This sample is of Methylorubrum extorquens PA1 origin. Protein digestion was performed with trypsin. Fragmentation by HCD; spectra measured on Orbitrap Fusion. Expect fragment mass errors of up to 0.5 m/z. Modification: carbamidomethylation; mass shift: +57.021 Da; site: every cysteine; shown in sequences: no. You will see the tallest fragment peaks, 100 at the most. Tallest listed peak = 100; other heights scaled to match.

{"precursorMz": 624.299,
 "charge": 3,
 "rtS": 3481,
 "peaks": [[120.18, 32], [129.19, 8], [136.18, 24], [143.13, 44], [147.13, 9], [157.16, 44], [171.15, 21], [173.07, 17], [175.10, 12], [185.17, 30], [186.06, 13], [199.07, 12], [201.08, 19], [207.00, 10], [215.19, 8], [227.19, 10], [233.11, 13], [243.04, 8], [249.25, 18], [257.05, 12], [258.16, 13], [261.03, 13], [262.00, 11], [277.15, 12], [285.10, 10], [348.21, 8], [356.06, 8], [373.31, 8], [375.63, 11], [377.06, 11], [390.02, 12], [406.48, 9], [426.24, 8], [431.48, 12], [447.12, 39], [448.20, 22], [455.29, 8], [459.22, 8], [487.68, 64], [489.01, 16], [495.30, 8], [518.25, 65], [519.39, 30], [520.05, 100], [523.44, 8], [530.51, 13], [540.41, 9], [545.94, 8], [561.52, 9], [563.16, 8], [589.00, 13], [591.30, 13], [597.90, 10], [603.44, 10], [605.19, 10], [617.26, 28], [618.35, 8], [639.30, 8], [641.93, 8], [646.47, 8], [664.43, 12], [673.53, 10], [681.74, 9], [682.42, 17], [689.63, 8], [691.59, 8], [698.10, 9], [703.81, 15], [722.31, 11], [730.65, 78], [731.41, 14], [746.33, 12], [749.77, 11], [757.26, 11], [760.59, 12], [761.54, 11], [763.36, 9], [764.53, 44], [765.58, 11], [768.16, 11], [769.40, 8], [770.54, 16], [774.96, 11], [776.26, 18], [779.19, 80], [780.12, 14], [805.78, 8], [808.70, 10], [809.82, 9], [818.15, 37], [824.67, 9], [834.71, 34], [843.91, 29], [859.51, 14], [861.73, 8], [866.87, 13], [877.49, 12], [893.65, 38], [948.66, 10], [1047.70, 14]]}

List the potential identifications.
1. AVNYDSAGTVEFVAGQDK: confident, 99%

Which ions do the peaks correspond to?
147.13: y1 +K | 447.12: y4 +GQD | 518.25: y5 +A | 617.26: y6 +V | 764.53: y7 +F | 893.65: y8 +E | 171.15: b2 +AV | 285.10: b3 +N | 563.16: b5 +YD | 805.78: b16²⁺ | 143.13: a2 | 120.18: immonium F | 136.18: immonium Y | 519.39: y5 13C | 618.35: y6 13C | 765.58: y7 13C

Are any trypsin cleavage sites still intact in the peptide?
No missed cleavages.